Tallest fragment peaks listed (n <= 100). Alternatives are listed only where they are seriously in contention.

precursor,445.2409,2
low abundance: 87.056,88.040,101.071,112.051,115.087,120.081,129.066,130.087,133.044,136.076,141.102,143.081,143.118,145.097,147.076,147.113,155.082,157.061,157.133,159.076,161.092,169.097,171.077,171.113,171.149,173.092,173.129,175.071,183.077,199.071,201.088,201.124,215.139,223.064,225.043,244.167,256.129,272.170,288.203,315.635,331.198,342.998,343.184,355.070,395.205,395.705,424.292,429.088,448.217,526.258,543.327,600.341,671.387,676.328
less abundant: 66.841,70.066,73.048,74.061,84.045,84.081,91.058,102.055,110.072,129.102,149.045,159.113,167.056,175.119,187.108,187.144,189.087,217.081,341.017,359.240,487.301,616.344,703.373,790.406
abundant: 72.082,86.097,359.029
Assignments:
- 175.119: y1 +R
- 288.203: y2 +L
- 359.240: y3 +A
- 487.301: y4 +Q
- 616.344: y5 +E
- 703.373: y6 +S
- 790.406: y7 +S
- 395.705: y7++
- 187.108: b2 +VS
- 343.184: y6-H2O++
- 169.097: b2-H2O
- 256.129: b3-H2O
- 159.113: a2
- 72.082: imm V
- 84.045: imm E-H2O
- 86.097: imm L/I
- 101.071: imm Q
- 102.055: imm E
First choice: VSSEQALR (confidence 99%)
PTMs: none | Precursor mass error: +0.8 ppm | Protein: Dynein regulatory complex (GL50803_0016540, A8BXJ7) | Taxon: Giardia intestinalis | Neutral mass: 888.467 Da | Residues the ladder does not order: none

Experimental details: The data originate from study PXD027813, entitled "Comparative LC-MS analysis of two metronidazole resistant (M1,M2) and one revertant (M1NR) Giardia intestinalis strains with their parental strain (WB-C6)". Derived from Giardia lamblia ATCC 50803. Sample details: material: trophozoite cells; medium: TYI-S-33; strain: WB-C6; genotype: parental, metronidazole sensitive. enzyme=trypsin. The measurements used Q Exactive Plus as the mass spectrometer and HCD for fragmentation.